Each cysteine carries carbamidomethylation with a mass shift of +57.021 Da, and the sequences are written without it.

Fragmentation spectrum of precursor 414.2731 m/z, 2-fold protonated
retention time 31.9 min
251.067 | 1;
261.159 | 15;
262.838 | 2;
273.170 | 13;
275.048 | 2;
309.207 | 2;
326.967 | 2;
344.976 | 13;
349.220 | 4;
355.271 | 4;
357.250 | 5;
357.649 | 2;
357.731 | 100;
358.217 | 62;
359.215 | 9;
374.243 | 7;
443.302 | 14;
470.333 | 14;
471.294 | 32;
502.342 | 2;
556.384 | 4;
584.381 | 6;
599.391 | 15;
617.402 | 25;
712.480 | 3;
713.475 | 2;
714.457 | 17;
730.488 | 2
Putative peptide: LPFLLKP - confident, 99%
Calculated mass: 826.5317 Da
Explained intensity: 88%
Bond coverage: 6 of 6
Protein: Uncharacterized protein (MXAN_2526, Q1D9C8)
Residues: 134-140
Protein's organism: Myxococcus xanthus
Observed mass: 826.532 Da
Order not fixed by the main ion series: none
Peak annotations:
251.067 | 1 (n/a);
261.159 | 15 (internal-FL);
262.838 | 2 (n/a);
273.170 | 13 (n/a);
275.048 | 2 (n/a);
309.207 | 2 (y(5)^2+);
326.967 | 2 (n/a);
344.976 | 13 (n/a);
349.220 | 4 (y(6)-NH3^2+);
355.271 | 4 (internal-LLK);
357.250 | 5 (y(3));
357.649 | 2 (n/a);
357.731 | 100 (y(6)^2+);
358.217 | 62 (b(3));
359.215 | 9 (n/a);
374.243 | 7 (internal-FLL);
443.302 | 14 (a(4));
470.333 | 14 (y(4));
471.294 | 32 (b(4));
502.342 | 2 (internal-FLLK);
556.384 | 4 (a(5));
584.381 | 6 (b(5));
599.391 | 15 (internal-PFLLK);
617.402 | 25 (y(5));
712.480 | 3 (b(6));
713.475 | 2 (n/a);
714.457 | 17 (y(6));
730.488 | 2 (n/a)

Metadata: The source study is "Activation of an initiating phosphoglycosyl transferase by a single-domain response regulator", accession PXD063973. Sampled organism(s): Myxococcus xanthus DK 1622. Sample conditions: strain: DK1622 background; material: cells. Proteins were subjected to digestion with trypsin. Spectra were acquired by HCD fragmentation; the instrument was Orbitrap Exploris 480.